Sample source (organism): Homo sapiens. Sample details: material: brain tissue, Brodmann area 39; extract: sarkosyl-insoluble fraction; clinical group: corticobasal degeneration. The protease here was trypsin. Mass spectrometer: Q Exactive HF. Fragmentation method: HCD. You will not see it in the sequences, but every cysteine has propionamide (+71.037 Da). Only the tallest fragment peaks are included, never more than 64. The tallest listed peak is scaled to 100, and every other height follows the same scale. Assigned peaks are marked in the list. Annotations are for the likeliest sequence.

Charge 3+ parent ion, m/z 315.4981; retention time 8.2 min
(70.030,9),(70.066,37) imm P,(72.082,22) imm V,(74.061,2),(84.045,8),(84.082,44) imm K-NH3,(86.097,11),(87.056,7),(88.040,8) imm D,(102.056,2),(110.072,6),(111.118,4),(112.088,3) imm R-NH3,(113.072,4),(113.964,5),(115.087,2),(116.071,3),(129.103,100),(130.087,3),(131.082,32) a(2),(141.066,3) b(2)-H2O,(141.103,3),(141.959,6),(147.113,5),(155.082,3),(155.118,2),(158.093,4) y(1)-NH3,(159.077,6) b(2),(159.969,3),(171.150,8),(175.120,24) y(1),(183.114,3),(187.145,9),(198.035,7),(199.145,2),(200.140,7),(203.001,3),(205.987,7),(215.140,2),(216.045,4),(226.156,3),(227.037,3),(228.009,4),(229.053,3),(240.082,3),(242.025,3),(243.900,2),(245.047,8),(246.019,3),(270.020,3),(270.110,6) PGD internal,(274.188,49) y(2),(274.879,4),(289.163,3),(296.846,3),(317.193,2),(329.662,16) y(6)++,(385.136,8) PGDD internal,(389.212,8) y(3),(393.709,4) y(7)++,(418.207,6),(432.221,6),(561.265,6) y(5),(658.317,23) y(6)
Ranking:
  SAKPGDDVR - 0.99
Mods: none | Chemical formula: C38H65N13O15 | Calculated mass: 943.4723 Da | Precursor error: +0.2 ppm | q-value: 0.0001 | From protein: Succinyl-CoA:3-ketoacid coenzyme A transferase 1, mitochondrial (OXCT1, P55809) | Species: Homo sapiens | Order not fixed by the main ion series: S1-A2, G5-D6